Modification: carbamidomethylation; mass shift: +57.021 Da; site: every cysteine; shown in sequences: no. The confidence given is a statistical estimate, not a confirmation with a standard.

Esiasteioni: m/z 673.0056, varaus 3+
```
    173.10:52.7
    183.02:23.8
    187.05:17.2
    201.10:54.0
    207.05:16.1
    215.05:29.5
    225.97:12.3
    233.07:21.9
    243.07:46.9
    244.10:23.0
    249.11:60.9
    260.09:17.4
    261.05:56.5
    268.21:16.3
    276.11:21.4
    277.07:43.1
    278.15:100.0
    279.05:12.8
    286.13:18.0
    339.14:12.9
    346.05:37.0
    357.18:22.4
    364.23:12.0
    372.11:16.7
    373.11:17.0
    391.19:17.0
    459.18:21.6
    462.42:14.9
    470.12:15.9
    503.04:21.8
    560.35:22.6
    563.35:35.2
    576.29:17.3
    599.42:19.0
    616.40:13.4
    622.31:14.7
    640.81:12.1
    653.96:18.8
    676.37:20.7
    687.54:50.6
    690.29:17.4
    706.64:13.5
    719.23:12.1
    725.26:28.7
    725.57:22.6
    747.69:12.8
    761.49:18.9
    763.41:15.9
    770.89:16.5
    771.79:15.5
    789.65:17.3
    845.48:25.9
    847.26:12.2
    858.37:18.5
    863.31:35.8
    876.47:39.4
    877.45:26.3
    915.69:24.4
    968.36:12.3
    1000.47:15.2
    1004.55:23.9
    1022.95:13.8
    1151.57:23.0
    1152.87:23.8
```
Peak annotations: 278.15 (y2), 391.19 (y3), 563.35 (y5), 676.37 (y6), 876.47 (y8), 1004.55 (y9), 503.04 (y9(2+)), 1151.57 (y10), 576.29 (y10(2+)), 640.81 (y11(2+)), 706.64 (y12(2+)), 770.89 (y13(2+)), 201.10 (b2), 364.23 (b3), 260.09 (y2-18), 346.05 (b3-18), 459.18 (b4-18), 173.10 (a2), 877.45 (y8 iso1)
Rank 1: EAYLEMEFKEAITAIMK
Reliability: 0.99
Next best: none
Mods: none | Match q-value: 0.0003 | Protein match: Zinc finger protein 638 (ZNF638, Q14966) | Position in protein: 714-730 | Species: Homo sapiens | Measured neutral mass: 2015.995 Da

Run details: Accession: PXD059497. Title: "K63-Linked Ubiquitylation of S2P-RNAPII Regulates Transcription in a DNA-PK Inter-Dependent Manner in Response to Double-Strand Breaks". The sample was sourced from Homo sapiens. Sample details: strain: U2OS; material: cell lysate immunoprecipitate; treatment: neocarzinostatin; time: 2 h; antibody: control IgG; extract: immunoprecipitation, on-bead digestion. Peptides were produced with trypsin as the protease. Spectra were recorded on Orbitrap Fusion Lumos using HCD fragmentation. Fragment masses are of low resolution, good to about 0.5 m/z.